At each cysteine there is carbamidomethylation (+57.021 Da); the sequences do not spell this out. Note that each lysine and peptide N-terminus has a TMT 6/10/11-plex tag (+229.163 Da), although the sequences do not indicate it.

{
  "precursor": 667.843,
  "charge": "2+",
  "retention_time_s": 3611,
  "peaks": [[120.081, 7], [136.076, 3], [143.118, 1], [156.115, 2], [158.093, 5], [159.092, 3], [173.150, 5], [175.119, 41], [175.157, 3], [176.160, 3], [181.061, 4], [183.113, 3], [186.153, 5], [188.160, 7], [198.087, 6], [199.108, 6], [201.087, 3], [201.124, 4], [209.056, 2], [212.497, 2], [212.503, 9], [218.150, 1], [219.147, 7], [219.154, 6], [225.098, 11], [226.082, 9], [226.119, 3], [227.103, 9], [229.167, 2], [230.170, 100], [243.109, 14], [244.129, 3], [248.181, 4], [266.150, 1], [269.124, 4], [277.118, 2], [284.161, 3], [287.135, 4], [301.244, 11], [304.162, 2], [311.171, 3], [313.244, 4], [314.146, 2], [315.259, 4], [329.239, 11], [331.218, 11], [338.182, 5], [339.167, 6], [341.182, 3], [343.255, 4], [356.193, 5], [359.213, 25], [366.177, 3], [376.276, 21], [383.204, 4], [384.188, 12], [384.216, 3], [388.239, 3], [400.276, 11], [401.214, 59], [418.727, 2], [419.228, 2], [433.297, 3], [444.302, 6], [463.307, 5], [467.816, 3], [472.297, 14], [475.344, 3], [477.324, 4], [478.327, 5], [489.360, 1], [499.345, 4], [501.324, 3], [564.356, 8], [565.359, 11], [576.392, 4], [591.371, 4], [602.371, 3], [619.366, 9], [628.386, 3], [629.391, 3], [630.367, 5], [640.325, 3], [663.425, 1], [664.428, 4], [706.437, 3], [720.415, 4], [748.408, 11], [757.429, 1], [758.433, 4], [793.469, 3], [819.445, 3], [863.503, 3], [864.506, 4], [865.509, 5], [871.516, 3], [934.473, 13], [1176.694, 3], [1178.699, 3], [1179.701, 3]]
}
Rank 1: ELFEADPER
Probability correct: 99%
Alternatives: n/a
Chemical formula: C56[13C]4H92N13[15N]O20 | Monoisotopic mass: 1333.6717 Da | Matched intensity: 48% | Backbone bonds with an ion: 8 of 8
Fragment assignments:
230.17  intact tag
401.21  y3
175.12  y1
359.21  b1
472.30  b2
934.47  b6
384.19  y3-NH3
331.22  a1
748.41  b4
619.37  b3
120.08  imm. F
444.30  a2
158.09  y1-NH3
591.37  a3
720.42  a4
287.14  y2-NH3
383.20  y3-H2O
819.45  b5
304.16  y2

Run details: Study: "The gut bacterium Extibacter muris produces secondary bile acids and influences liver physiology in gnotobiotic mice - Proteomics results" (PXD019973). The biological source of the sample is Mus musculus. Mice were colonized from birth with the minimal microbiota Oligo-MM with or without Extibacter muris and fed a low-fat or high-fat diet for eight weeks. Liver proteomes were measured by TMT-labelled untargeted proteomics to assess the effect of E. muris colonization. Conditions of this sample: material: liver. The protease here was trypsin. Source instrument: Q Exactive HF.